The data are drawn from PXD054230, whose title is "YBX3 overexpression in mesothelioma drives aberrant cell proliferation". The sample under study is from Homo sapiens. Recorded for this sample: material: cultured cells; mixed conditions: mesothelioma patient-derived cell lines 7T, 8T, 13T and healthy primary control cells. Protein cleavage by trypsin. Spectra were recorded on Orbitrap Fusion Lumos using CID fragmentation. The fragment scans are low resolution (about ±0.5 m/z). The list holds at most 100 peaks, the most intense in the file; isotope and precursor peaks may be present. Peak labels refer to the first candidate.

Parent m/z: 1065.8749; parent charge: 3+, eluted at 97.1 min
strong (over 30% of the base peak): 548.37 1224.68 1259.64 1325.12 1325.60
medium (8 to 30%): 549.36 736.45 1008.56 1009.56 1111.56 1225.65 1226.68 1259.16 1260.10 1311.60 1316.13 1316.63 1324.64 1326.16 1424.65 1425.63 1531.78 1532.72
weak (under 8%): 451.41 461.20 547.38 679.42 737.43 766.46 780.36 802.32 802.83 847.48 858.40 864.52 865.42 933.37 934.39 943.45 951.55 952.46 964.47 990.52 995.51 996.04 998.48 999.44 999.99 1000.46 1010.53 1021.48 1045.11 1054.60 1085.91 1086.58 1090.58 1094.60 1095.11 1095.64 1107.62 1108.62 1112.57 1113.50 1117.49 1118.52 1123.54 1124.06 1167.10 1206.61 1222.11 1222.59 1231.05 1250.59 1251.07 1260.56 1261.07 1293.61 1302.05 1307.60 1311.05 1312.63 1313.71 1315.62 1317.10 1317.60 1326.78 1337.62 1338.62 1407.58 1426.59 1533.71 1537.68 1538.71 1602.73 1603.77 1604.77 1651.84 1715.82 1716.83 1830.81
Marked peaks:
* 451.41 = y1
* 548.37 = y2
* 679.42 = y3
* 736.45 = y4
* 864.52 = y5
* 951.55 = y6
* 1008.56 = y7
* 1107.62 = y8
* 780.36 = b4
* 998.48 = b6
* 1111.56 = b7
* 1224.68 = b8
* 1311.60 = b9
* 1531.78 = b11
* 1602.73 = b12
* 1715.82 = b13
* 858.40 = b13^2
* 995.51 = b15^2
* 1045.11 = b16^2
* 1259.16 = b21^2
* 1325.12 = b22^2
* 847.48 = y5-NH3
* 990.52 = y7-H2O
* 1293.61 = b9-H2O
* 549.36 = y2 iso1
* 737.43 = y4 iso1
* 952.46 = y6 iso1
* 999.44 = b6 iso1
* 1009.56 = y7 iso1
* 1108.62 = y8 iso1
* 1112.57 = b7 iso1
* 1225.65 = b8 iso1
* 1312.63 = b9 iso1
* 1532.72 = b11 iso1
First choice: (tmtpro)-SQMESMLISGYALNC(cam)VVGSQGMPK(tmtpro) (confidence 99%)
Chemical formula: C124[13C]14H229N31[15N]4O42S4
Calculated monoisotopic mass: 3194.6093 Da
Error: -2.0 ppm
Intensity explained: 53%
Cleavages seen: 17 of 23
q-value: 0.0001
Source protein: T-complex protein 1 subunit alpha (TCP1, P17987)
Residues: 204-227
Protein's organism: Homo sapiens
Order taken from the database: S1-E4, S5-M6, G10-Y11, N14-C15